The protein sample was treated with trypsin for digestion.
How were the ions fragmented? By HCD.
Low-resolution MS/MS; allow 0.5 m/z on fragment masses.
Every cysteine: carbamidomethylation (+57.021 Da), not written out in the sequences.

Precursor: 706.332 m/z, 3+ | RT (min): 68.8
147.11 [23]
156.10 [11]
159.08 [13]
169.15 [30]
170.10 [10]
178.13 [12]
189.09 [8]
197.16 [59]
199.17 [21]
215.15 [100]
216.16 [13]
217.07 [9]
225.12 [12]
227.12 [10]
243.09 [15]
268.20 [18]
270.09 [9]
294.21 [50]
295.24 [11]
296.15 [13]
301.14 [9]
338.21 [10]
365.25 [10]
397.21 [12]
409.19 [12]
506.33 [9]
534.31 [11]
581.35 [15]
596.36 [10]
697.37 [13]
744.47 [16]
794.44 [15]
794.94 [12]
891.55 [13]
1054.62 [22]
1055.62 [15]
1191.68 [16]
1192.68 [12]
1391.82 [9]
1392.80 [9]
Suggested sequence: EIASEPVAEHYFYTADFK (confidence 99%)
Calculated monoisotopic mass: 2115.9789 Da
Share of listed intensity explained: 54%
Bond coverage: 11 of 17
Measured neutral mass: 2115.974 Da
Peaks accounted for: 147.11 is y1; 294.21 is y2; 409.19 is y3; 581.35 is y5; 744.47 is y6; 891.55 is y7; 1054.62 is y8; 1191.68 is y9; 596.36 is y9(2+); 1391.82 is y11; 794.44 is y13(2+); 243.09 is b2; 225.12 is b2-18; 296.15 is b3-18; 215.15 is a2; 1055.62 is y8+i; 1192.68 is y9+i; 1392.80 is y11+i